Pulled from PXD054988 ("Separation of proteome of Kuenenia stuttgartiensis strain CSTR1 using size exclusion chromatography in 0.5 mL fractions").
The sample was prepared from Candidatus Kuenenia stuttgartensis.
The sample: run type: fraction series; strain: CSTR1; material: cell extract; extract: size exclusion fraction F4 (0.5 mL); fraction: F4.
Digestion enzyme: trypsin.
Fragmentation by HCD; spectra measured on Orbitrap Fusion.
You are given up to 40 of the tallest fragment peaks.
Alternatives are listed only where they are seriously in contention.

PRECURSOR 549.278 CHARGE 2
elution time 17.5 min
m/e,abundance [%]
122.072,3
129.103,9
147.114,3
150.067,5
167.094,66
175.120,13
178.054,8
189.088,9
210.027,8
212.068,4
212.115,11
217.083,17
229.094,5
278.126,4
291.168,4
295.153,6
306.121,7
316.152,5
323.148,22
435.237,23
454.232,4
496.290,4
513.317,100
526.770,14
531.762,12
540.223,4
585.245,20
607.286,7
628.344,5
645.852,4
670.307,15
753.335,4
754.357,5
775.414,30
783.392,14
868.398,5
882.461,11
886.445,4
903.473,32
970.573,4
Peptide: [+57.0215]-HQFDPAVAR, probability 45%; or H[+57.0215]QFDPAVAR, probability 40%
Precursor neutral mass: 1096.541 Da
Explained peaks (best match): y(1) = 175.120 | y(5) = 513.317 | y(6) = 628.344 | y(7) = 775.414 | y(8) = 903.473 | b(2) = 323.148 | b(4) = 585.245 | b(6) = 753.335 | y(5)-NH3 = 496.290 | y(8)-NH3 = 886.445 | b(2)-NH3 = 306.121 | a(1) = 167.094 | a(2) = 295.153